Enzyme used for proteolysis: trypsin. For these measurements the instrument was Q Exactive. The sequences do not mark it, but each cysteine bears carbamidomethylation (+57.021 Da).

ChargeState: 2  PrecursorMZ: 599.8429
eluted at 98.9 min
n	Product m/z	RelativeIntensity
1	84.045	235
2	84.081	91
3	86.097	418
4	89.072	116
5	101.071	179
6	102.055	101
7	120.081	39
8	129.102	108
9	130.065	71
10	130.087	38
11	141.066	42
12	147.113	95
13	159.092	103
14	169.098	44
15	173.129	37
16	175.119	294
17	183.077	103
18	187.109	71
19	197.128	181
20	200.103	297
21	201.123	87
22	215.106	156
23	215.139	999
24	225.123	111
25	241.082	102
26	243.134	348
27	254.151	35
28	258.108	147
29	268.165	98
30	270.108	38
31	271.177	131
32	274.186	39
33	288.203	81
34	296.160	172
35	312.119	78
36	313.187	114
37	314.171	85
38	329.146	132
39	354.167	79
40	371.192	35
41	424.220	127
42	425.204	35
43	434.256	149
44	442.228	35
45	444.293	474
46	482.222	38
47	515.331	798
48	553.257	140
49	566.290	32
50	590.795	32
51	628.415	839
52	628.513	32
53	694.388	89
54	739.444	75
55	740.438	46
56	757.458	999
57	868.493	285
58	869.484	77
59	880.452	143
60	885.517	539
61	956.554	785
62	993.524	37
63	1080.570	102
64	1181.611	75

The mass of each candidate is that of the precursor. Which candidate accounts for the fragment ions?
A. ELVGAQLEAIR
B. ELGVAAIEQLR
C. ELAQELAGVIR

Option: C; peptide: ELAQELAGVIR.

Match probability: 99%
Matched peaks:
- 84.045: immonium E-H2O
- 86.097: immonium L/I
- 101.071: immonium Q
- 102.055: a_1
- 175.119: y_1
- 200.103: int AQ
- 215.139: a_2
- 225.123: b_2-H2O
- 243.134: b_2
- 258.108: int QE
- 271.177: y_2-NH3
- 288.203: y_2
- 296.160: b_3-H2O
- 313.187: int LAQ
- 314.171: b_3
- 329.146: int AQE
- 371.192: int QEL
- 424.220: b_4-H2O
- 425.204: b_4-NH3
- 434.256: y_8-H2O^2+
- 442.228: b_4
- 444.293: y_4
- 515.331: y_5
- 553.257: b_5-H2O
- 628.415: y_6
- 739.444: y_7-H2O
- 757.458: y_7
- 868.493: y_8-NH3
- 885.517: y_8
- 956.554: y_9
Another precursor seems to contribute: VDATVETSLGEKYEVR, 3+, precursor 599.31. Ions: y_2 274.186, y_4 566.290, y_5 694.388, y_7 880.452, y_9 1080.570, y_10 1181.611